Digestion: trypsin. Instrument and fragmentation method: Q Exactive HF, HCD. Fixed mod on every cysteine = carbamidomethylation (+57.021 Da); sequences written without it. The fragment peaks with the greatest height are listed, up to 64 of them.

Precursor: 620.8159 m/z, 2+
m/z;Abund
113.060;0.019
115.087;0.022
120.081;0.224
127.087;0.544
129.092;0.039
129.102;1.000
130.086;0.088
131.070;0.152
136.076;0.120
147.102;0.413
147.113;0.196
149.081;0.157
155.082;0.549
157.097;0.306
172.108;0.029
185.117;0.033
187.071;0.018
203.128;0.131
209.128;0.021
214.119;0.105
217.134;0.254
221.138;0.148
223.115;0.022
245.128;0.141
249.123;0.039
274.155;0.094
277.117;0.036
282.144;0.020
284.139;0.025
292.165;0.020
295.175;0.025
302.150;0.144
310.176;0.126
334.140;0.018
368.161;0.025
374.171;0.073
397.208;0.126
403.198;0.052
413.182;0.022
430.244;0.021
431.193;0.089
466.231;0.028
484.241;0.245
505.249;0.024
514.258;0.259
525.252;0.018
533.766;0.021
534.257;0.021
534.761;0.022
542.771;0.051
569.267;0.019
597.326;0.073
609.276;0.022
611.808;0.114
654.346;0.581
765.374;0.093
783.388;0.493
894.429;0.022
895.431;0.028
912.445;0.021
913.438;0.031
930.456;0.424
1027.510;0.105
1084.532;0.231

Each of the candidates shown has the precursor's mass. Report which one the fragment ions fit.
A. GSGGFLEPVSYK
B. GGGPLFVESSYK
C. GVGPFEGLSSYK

(C)
Matched b and y ions: 3 for A, 4 for B and 14 for C.

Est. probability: 99%
Fragment matches: 147.113 = y1, 310.176 = y2, 397.208 = y3, 484.241 = y4, 597.326 = y5, 654.346 = y6, 783.388 = y7, 930.456 = y8, 1027.510 = y9, 514.258 = y9^2+, 1084.532 = y10, 542.771 = y10^2+, 157.097 = b2, 214.119 = b3, 130.086 = y1-NH3, 292.165 = y2-H2O, 466.231 = y4-H2O, 765.374 = y7-H2O, 912.445 = y8-H2O, 505.249 = y9-H2O^2+, 533.766 = y10-H2O^2+, 534.257 = y10-NH3^2+, 569.267 = b6-H2O, 913.438 = b10-H2O, 129.102 = a2, 611.808 = precursor-H2O^2+, 127.087 = GP-CO internal, 155.082 = GP internal, 187.071 = EG internal, 217.134 = PF-CO internal, 245.128 = PF internal, 249.123 = FE-CO internal, 277.117 = FE internal, 302.150 = GPF internal, 334.140 = FEG internal, 374.171 = PFE internal, 431.193 = GPFE internal, 120.081 = immonium F, 136.076 = immonium Y, 534.761 = y10-NH3^2+ iso1